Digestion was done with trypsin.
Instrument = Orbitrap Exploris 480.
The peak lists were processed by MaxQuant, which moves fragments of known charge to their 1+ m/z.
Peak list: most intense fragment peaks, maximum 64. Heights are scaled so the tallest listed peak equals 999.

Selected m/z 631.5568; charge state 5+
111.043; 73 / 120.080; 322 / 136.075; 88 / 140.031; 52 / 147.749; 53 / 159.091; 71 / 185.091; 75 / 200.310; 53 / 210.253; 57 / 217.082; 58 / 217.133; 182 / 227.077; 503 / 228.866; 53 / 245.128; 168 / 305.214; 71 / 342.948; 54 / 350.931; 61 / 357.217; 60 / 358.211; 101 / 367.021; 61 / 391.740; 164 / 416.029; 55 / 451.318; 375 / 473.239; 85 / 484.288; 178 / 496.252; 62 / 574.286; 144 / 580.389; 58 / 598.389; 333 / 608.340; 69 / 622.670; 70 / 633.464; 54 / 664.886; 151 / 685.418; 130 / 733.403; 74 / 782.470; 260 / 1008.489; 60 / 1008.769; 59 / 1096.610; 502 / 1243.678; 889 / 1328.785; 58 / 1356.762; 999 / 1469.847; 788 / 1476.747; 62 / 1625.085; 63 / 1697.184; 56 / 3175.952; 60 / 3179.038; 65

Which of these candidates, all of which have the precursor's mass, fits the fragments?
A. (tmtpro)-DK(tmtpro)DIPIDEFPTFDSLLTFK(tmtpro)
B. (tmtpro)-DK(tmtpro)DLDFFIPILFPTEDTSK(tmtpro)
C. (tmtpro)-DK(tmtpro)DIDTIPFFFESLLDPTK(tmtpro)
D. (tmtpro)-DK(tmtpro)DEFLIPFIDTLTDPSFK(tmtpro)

D
Count the b and y ions that match: 3 for A, 2 for B, 2 for C and 10 for D.

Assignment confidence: confident, 99%
Labelled peaks: 120.080 -> F immonium, 185.091 -> int PS, 217.082 -> int DT, 217.133 -> int PF-CO, 245.128 -> int PF, 305.214 -> intact tag, 358.211 -> int IPF, 391.740 -> y4++, 451.318 -> y1, 473.239 -> int PFID, 484.288 -> b3++, 574.286 -> int PFIDT, 598.389 -> y2, 685.418 -> y3, 782.470 -> y4, 1096.610 -> b4, 1243.678 -> b5, 1356.762 -> b6, 1469.847 -> b7